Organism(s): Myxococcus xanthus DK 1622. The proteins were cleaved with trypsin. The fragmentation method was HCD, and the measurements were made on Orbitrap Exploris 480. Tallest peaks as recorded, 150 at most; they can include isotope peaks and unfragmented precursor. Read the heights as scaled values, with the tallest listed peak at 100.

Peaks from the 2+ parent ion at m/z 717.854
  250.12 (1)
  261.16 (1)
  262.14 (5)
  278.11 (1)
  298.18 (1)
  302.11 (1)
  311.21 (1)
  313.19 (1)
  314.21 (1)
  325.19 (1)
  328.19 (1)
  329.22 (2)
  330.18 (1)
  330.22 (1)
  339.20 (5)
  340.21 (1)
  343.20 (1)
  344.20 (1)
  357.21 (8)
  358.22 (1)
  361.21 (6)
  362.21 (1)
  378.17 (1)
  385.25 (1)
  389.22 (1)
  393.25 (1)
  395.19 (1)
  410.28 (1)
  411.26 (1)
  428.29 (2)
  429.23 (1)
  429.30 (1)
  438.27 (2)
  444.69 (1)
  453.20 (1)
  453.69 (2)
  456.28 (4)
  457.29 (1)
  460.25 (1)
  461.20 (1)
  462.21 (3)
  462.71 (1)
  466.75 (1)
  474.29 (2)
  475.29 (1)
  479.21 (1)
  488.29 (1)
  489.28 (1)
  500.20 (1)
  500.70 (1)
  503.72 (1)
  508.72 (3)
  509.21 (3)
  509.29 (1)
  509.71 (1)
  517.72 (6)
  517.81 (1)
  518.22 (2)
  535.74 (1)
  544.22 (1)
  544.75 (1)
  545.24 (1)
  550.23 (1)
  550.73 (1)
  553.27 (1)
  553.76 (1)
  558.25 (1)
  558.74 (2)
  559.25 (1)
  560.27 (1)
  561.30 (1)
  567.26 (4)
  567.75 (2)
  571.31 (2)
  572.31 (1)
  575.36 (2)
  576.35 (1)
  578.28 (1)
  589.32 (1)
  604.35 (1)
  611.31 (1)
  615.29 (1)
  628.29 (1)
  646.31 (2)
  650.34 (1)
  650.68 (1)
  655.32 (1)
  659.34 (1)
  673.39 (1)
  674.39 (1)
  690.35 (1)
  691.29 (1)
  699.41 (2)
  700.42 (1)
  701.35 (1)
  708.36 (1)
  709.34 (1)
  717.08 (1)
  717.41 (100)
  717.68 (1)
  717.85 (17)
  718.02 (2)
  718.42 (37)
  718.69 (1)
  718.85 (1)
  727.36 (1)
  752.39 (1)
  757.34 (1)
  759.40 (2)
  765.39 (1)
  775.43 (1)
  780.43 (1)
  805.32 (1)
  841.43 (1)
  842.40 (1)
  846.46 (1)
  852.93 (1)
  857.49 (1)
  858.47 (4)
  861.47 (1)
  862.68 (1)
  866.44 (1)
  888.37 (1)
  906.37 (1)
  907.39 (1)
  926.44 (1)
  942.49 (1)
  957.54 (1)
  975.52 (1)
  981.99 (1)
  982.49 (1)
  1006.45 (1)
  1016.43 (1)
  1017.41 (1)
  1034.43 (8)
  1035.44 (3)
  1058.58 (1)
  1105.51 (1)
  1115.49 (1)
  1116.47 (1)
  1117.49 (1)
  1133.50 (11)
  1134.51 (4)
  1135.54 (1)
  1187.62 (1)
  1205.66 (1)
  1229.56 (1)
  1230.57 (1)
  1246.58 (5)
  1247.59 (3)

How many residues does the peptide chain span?
12 amino acid residues.

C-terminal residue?
It is alanine (A).

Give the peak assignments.
b2 +NY (278.11) | b5 +EHF (691.29) | b6 +N (805.32) | b7 +T (906.37) | b7++ (453.69) | b8 +Q (1034.43) | b8++ (517.72) | b9 +V (1133.50) | b9++ (567.26) | b10 +L (1246.58) | b7-H2O (888.37) | b7-H2O++ (444.69) | b8-H2O (1016.43) | b8-NH3 (1017.41) | b8-H2O++ (508.72) | b8-NH3++ (509.21) | b9-H2O (1115.49) | b9-NH3 (1116.47) | b9-H2O++ (558.25) | b9-NH3++ (558.74) | b10-NH3 (1229.56) | b10-NH3++ (615.29) | a2 (250.12) | a9 (1105.51) | parent-NH3++ (709.34) | b8-NH3++ M+1 (509.71) | b8++ M+1 (518.22) | b9++ M+1 (567.75) | b8 M+1 (1035.44) | b9 M+1 (1134.51) | b10-NH3 M+1 (1230.57) | b10 M+1 (1247.59)

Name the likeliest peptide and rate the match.
1. NYEHFNTQVLVA	99%

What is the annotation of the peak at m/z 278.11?
m/z 278.11: b2, the first 2 residues (NY), charge 1+.